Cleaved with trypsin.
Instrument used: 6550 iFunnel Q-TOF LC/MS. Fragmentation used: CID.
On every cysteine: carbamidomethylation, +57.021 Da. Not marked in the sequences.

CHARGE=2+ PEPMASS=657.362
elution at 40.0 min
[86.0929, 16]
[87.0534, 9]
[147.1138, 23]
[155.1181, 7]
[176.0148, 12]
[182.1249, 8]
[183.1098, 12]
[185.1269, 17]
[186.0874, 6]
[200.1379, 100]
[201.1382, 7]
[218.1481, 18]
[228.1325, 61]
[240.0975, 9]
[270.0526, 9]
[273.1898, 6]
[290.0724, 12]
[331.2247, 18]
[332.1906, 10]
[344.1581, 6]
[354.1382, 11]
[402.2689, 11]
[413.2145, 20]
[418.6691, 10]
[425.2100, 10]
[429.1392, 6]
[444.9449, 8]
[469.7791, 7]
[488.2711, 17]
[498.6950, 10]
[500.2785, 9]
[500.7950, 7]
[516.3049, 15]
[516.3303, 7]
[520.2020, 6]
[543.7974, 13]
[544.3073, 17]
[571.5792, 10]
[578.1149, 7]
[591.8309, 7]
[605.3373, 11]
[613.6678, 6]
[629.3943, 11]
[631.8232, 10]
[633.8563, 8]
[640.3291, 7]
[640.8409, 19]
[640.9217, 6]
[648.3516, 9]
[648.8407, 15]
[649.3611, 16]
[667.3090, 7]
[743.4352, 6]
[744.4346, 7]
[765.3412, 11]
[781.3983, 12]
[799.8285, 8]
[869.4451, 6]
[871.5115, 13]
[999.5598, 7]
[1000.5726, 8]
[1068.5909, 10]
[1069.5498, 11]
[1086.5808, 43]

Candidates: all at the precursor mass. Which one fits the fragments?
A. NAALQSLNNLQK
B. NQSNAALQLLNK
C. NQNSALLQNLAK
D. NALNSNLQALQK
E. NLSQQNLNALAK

It is E, NLSQQNLNALAK.

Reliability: secure
Identified fragments:
87.0534: a1
147.1138: y1
185.1269: int. AL
186.0874: int. NA
200.1379: a2
218.1481: y2
228.1325: b2
402.2689: y4
413.2145: int. NLNA
425.2100: b4-H2O
500.2785: y9(2+)
516.3049: y5
543.7974: y10(2+)
591.8309: y11-NH3(2+)
629.3943: y6
648.3516: precursor-H2O(2+)
648.8407: precursor-NH3(2+)
667.3090: b6-H2O
743.4352: y7
999.5598: y9
1069.5498: y10-NH3
1086.5808: y10